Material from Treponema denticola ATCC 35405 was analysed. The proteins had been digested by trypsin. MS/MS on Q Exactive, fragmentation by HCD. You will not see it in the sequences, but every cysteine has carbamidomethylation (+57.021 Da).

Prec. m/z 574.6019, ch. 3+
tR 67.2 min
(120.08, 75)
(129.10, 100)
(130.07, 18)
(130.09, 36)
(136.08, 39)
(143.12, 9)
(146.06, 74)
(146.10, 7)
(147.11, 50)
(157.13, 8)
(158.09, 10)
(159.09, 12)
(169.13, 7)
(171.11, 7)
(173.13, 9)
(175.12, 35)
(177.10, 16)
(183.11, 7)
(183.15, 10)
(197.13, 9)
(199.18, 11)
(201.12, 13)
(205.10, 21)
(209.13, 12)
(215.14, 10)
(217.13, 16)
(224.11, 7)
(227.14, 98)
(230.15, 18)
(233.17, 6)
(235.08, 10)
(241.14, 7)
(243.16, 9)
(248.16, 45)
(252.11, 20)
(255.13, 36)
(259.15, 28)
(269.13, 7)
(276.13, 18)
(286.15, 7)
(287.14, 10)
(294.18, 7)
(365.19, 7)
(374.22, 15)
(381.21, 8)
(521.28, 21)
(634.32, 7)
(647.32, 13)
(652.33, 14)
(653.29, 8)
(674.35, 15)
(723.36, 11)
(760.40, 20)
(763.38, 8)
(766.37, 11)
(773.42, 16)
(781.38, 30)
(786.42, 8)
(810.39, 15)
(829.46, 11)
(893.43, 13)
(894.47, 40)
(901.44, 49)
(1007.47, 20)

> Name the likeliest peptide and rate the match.
(ac)-MIINHNM(ox)SAMFAQR [very high, 98%]

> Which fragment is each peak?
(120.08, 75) immonium F
(129.10, 100) unassigned
(130.07, 18) unassigned
(130.09, 36) unassigned
(136.08, 39) unassigned
(143.12, 9) unassigned
(146.06, 74) a1
(146.10, 7) unassigned
(147.11, 50) unassigned
(157.13, 8) unassigned
(158.09, 10) y1-17
(159.09, 12) unassigned
(169.13, 7) unassigned
(171.11, 7) unassigned
(173.13, 9) unassigned
(175.12, 35) y1
(177.10, 16) unassigned
(183.11, 7) unassigned
(183.15, 10) unassigned
(197.13, 9) unassigned
(199.18, 11) unassigned
(201.12, 13) unassigned
(205.10, 21) unassigned
(209.13, 12) unassigned
(215.14, 10) unassigned
(217.13, 16) unassigned
(224.11, 7) unassigned
(227.14, 98) unassigned
(230.15, 18) unassigned
(233.17, 6) unassigned
(235.08, 10) unassigned
(241.14, 7) unassigned
(243.16, 9) unassigned
(248.16, 45) unassigned
(252.11, 20) unassigned
(255.13, 36) unassigned
(259.15, 28) a2
(269.13, 7) unassigned
(276.13, 18) unassigned
(286.15, 7) y2-17
(287.14, 10) b2
(294.18, 7) unassigned
(365.19, 7) internal-INH
(374.22, 15) y3
(381.21, 8) unassigned
(521.28, 21) y4
(634.32, 7) unassigned
(647.32, 13) unassigned
(652.33, 14) y5
(653.29, 8) unassigned
(674.35, 15) unassigned
(723.36, 11) y6
(760.40, 20) unassigned
(763.38, 8) unassigned
(766.37, 11) unassigned
(773.42, 16) unassigned
(781.38, 30) unassigned
(786.42, 8) unassigned
(810.39, 15) y7
(829.46, 11) unassigned
(893.43, 13) y8-64
(894.47, 40) unassigned
(901.44, 49) unassigned
(1007.47, 20) y9-64

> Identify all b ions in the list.
b2.

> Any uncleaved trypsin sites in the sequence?
Missed cleavages: none.

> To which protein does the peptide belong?
Flagellin (TDE_1477, Q73MN1), residues 1 to 14; it is shared, with other genes numbering 1.

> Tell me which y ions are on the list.
y1, y3, y4, y5, y6 and y7.